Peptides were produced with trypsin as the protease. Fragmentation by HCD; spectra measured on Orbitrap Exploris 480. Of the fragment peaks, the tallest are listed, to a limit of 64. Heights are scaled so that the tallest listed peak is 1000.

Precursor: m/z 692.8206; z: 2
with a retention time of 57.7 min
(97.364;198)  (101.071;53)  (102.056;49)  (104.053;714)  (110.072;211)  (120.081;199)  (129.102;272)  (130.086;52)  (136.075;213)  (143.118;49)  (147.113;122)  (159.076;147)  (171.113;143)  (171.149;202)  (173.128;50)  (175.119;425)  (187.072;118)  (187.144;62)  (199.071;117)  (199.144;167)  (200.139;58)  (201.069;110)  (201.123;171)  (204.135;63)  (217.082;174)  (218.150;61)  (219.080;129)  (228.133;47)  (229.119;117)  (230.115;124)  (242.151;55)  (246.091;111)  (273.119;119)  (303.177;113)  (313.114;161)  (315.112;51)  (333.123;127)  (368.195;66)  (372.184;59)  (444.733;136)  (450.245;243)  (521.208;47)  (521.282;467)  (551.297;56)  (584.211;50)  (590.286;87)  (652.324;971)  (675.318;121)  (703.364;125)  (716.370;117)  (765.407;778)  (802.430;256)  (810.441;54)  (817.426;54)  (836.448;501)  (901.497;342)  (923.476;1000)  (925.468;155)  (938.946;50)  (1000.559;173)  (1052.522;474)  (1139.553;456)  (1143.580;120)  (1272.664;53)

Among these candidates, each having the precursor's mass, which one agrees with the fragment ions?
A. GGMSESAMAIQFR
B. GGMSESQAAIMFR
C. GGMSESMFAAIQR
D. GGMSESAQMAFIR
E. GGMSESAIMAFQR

Answer: E

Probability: 0.99
Ions assigned:
* 923.476 = y8
* 652.324 = y5
* 765.407 = y6
* 104.053 = imm M
* 836.448 = y7
* 1052.522 = y9
* 521.282 = y4
* 1139.553 = y10
* 175.119 = y1
* 450.245 = y3
* 120.081 = imm F
* 217.082 = internal SE
* 159.076 = internal SA
* 219.080 = internal MS
* 333.123 = b4
* 199.071 = internal SE-H2O
* 303.177 = y2
* 246.091 = b3
* 201.069 = internal MS-H2O
* 101.071 = imm Q
* 315.112 = b4-H2O
* 102.056 = imm E